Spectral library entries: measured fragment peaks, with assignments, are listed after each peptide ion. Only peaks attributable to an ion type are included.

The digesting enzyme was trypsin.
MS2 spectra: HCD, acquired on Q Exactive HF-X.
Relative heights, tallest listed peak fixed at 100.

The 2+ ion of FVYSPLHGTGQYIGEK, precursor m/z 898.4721
m/z:110.073, ab:16, assignment:imm(H)
m/z:120.082, ab:36, assignment:imm(F)
m/z:129.104, ab:42, assignment:y1-H2O
m/z:130.088, ab:24, assignment:y1-NH3
m/z:136.077, ab:62, assignment:imm(Y)
m/z:147.115, ab:64, assignment:y1
m/z:219.152, ab:87, assignment:a2
m/z:223.111, ab:17, assignment:int(YS-CO)
m/z:247.147, ab:89, assignment:b2
m/z:251.106, ab:22, assignment:int(YS)
m/z:276.158, ab:13, assignment:y2
m/z:333.181, ab:100, assignment:y3
m/z:410.212, ab:37, assignment:b3
m/z:446.267, ab:32, assignment:y4
m/z:497.244, ab:26, assignment:b4
m/z:545.276, ab:44, assignment:y10 2+
m/z:594.302, ab:11, assignment:b5
m/z:601.820, ab:13, assignment:y11 2+
m/z:609.331, ab:22, assignment:y5
m/z:650.346, ab:95, assignment:y12 2+
m/z:693.862, ab:76, assignment:y13 2+
m/z:766.391, ab:16, assignment:y14-H2O 2+
m/z:775.395, ab:81, assignment:y14 2+
m/z:794.414, ab:17, assignment:y7
m/z:816.446, ab:18, assignment:a7
m/z:824.927, ab:17, assignment:y15 2+
m/z:844.444, ab:26, assignment:b7
m/z:889.451, ab:56, assignment:p-H2O 2+
m/z:895.459, ab:14, assignment:y8
m/z:952.484, ab:93, assignment:y9
m/z:1089.545, ab:63, assignment:y10
m/z:1187.600, ab:16, assignment:b11
m/z:1202.630, ab:34, assignment:y11
m/z:1299.687, ab:86, assignment:y12
m/z:1350.663, ab:32, assignment:b12
m/z:1386.715, ab:27, assignment:y13
m/z:1463.743, ab:20, assignment:b13
m/z:1549.786, ab:21, assignment:y14
Estimated confidence: 0.90